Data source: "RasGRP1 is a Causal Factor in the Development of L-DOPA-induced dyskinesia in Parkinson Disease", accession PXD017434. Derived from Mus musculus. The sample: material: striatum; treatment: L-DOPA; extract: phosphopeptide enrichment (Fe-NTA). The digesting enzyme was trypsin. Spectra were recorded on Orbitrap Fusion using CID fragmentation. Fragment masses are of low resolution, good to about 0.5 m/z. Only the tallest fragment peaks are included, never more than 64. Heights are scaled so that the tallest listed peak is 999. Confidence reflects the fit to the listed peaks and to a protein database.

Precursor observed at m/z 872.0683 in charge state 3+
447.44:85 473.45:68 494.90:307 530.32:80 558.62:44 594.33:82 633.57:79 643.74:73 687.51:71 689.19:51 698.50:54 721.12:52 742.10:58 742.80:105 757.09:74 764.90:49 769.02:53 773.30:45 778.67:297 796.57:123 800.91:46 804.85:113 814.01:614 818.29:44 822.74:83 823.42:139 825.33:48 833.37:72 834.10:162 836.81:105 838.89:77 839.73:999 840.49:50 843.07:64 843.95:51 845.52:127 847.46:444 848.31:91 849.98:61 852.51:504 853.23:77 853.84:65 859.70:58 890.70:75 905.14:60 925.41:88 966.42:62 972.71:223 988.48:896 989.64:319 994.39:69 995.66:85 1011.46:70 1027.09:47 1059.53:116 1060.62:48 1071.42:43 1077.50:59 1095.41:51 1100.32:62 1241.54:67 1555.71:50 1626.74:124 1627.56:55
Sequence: (tmt)-AGEAS(ph)AESTGAADGAAPEEGEAK(tmt) (confidence 75%); or (tmt)-AGEASAES(ph)TGAADGAAPEEGEAK(tmt) (confidence 10%)
These differ only in where the modification sits.
Source protein: Brain acid soluble protein 1 (Basp1, Q91XV3)
Protein's organism: Mus musculus
Fragment matches (best match):
ion	m/z
precursor-H3PO4+++	839.73
y7	988.48
b16++	814.01
y7 13C	989.64
y7++	494.90
b15++	778.67
y16++	845.52
b16	1626.74
b6	796.57
y8	1059.53
b16-H2O++	804.85
y16-H2O++ or y16-NH3++	836.81
b7	925.41
y2	447.44
y10++	594.33
y4	633.57
y12++	687.51
b8-H2O	994.39
b11	1241.54
b16 13C	1627.56
b6-H3PO4	698.50
b9-H2O	1095.41
b15	1555.71
b16-H3PO4++	764.90
y8 13C	1060.62